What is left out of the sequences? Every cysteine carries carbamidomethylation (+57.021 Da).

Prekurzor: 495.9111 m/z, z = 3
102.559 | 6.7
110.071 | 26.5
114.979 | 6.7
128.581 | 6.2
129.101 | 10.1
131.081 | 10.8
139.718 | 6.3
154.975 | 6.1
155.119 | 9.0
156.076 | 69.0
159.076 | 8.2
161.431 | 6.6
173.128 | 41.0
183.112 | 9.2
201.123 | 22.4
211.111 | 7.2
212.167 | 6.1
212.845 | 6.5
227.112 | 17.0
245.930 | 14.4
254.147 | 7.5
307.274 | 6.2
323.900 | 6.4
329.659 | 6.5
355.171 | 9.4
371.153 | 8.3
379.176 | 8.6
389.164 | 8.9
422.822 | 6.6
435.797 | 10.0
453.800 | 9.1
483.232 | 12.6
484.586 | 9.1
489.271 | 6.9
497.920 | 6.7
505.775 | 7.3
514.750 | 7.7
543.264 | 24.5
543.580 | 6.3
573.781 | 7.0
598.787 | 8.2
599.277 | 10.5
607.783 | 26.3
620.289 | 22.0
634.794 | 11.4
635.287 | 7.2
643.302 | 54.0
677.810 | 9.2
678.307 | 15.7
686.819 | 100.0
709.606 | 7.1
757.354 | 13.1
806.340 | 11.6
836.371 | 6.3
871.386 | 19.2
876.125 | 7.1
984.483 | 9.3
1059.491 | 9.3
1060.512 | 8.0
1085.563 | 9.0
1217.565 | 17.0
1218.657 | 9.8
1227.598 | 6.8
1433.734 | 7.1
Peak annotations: 686.819 y(12)++, 156.076 y(1), 643.302 y(11)++, 173.128 a(2), 110.071 imm H, 607.783 y(10)++, 543.264 y(9)++, 201.123 b(2), 620.289 y(5), 871.386 y(7), 227.112 y(2), 678.307 y(12)-NH3++, 757.354 y(6), 483.232 y(4), 634.794 y(11)-NH3++, 131.081 internal SA-CO, 599.277 y(10)-NH3++, 355.171 y(3), 183.112 b(2)-H2O, 677.810 y(12)-H2O++, 389.164 internal NHH, 379.176 y(6)++, 159.076 internal SA, 254.147 b(3)-H2O
Candidate: LSAETINHHQQAH [very high, 99%]
Modified residues: none
Molecular formula: C62H96N22O21
Calculated monoisotopic mass: 1484.7120 Da
Precursor mass error: -0.4 ppm
From protein: Ubiquitin-like modifier-activating enzyme 7 (UBA7, P41226)
Residues: 625-637
Residues the ladder does not order: T5-I6

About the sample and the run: This one is from Homo sapiens. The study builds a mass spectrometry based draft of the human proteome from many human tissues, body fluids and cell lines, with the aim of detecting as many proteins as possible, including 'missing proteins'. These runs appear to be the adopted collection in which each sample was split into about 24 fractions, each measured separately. MS2 fragmentation method: HCD.